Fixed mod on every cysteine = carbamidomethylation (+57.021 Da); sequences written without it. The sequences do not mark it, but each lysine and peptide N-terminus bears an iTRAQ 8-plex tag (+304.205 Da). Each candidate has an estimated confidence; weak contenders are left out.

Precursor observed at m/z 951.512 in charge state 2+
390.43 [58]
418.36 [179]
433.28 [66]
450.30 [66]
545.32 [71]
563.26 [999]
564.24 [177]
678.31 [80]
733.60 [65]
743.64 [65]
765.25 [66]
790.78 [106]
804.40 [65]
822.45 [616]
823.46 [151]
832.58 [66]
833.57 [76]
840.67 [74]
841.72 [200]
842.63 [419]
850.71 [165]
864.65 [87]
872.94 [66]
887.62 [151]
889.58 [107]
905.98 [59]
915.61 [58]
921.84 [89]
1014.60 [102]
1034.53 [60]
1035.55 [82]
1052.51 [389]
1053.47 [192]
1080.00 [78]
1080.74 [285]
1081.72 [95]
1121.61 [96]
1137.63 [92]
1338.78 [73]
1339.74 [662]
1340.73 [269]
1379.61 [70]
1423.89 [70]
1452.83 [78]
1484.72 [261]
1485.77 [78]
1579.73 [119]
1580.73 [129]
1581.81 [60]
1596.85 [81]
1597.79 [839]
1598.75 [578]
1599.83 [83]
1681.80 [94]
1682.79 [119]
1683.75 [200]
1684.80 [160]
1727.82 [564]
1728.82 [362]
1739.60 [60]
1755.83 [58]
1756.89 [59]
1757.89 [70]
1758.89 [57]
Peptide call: LKTEGSDLCDR (99%)
Mods: only the fixed ones
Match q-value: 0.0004
Source protein: Dolichyl-diphosphooligosaccharide--protein glycosyltransferase subunit 1 (Rpn1, P07153)
Location: 535-545
Measured neutral mass: 1901.009 Da
Residues the ladder does not order: T3-E4, C9-D10
Ion assignments:
390.43 [58] <a1>
418.36 [179] <b1>
433.28 [66] <y3-NH3>
450.30 [66] <y3>
545.32 [71] <y4-H2O>
563.26 [999] <y4>
564.24 [177] <y4 M+1>
678.31 [80] <y5>
733.60 [65] <unknown>
743.64 [65] <unknown>
765.25 [66] <y6>
790.78 [106] <unknown>
804.40 [65] <y7-H2O>
822.45 [616] <y7>
823.46 [151] <y7 M+1>
832.58 [66] <b2-H2O>
833.57 [76] <b2-NH3>
840.67 [74] <unknown>
841.72 [200] <unknown>
842.63 [419] <unknown>
850.71 [165] <b2>
864.65 [87] <b10^2>
872.94 [66] <unknown>
887.62 [151] <unknown>
889.58 [107] <unknown>
905.98 [59] <unknown>
915.61 [58] <unknown>
921.84 [89] <unknown>
1014.60 [102] <unknown>
1034.53 [60] <y9-H2O>
1035.55 [82] <y9-NH3>
1052.51 [389] <y9>
1053.47 [192] <y9 M+1>
1080.00 [78] <unknown>
1080.74 [285] <b4>
1081.72 [95] <b4 M+1>
1121.61 [96] <unknown>
1137.63 [92] <b5>
1338.78 [73] <unknown>
1339.74 [662] <b7>
1340.73 [269] <b7 M+1>
1379.61 [70] <unknown>
1423.89 [70] <unknown>
1452.83 [78] <b8>
1484.72 [261] <y10>
1485.77 [78] <y10 M+1>
1579.73 [119] <unknown>
1580.73 [129] <unknown>
1581.81 [60] <unknown>
1596.85 [81] <unknown>
1597.79 [839] <unknown>
1598.75 [578] <unknown>
1599.83 [83] <unknown>
1681.80 [94] <unknown>
1682.79 [119] <unknown>
1683.75 [200] <unknown>
1684.80 [160] <unknown>
1727.82 [564] <b10>
1728.82 [362] <b10 M+1>
1739.60 [60] <unknown>
1755.83 [58] <unknown>
1756.89 [59] <unknown>
1757.89 [70] <unknown>
1758.89 [57] <unknown>

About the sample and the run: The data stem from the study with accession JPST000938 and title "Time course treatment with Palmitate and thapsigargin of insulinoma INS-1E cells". Sample from Rattus rattus. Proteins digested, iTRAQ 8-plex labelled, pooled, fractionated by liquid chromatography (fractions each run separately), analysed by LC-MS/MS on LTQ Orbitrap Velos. Conditions of this sample: material: INS-1E insulinoma cells; strain: INS-1E. The enzyme used for digestion was trypsin. Peptides were fragmented with CID and the spectra were recorded on LTQ Orbitrap Velos. Fragments were measured at unit resolution, so match them within 0.5 m/z.